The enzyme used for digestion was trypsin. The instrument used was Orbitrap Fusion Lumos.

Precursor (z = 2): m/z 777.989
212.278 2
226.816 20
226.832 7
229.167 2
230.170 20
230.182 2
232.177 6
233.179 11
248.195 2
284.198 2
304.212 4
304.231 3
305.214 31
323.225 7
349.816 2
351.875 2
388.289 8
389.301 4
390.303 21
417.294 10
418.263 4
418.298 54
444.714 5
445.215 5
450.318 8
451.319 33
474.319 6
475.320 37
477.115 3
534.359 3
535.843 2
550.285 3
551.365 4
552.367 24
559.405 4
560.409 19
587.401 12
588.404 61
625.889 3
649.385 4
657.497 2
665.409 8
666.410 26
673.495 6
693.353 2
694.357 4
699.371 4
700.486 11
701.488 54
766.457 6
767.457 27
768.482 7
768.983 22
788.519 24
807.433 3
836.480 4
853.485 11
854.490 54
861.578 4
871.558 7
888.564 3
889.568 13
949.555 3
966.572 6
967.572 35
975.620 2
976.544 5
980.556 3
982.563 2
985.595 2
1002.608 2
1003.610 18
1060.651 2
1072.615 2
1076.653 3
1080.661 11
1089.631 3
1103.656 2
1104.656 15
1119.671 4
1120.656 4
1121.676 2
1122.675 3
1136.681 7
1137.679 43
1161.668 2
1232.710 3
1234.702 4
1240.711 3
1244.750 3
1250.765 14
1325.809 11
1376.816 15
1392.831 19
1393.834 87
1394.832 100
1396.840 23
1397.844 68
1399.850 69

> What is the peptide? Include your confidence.
  [+304.2071]-LGLLSTNTK[+304.2071] [firm, 99%]

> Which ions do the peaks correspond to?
{"284.20": "GLL internal", "305.21": "tag ion", "390.30": "a1", "418.30": "b1", "451.32": "y1", "475.32": "b2", "534.36": "y2-H2O", "552.37": "y2", "560.41": "a3", "588.40": "b3", "649.39": "y3-NH3", "666.41": "y3", "673.50": "a4", "701.49": "b4", "767.46": "y4", "768.98": "precursor-H2O^2", "788.52": "b5", "836.48": "y5-H2O", "854.49": "y5", "861.58": "a6", "871.56": "b6-H2O", "889.57": "b6", "949.56": "y6-H2O", "967.57": "y6", "975.62": "a7", "985.60": "b7-H2O", "1003.61": "b7", "1080.66": "y7", "1104.66": "b8", "1119.67": "y8-H2O", "1120.66": "y8-NH3", "1137.68": "y8"}

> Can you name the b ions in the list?
b1, b2, b3, b4, b5, b6, b7 and b8.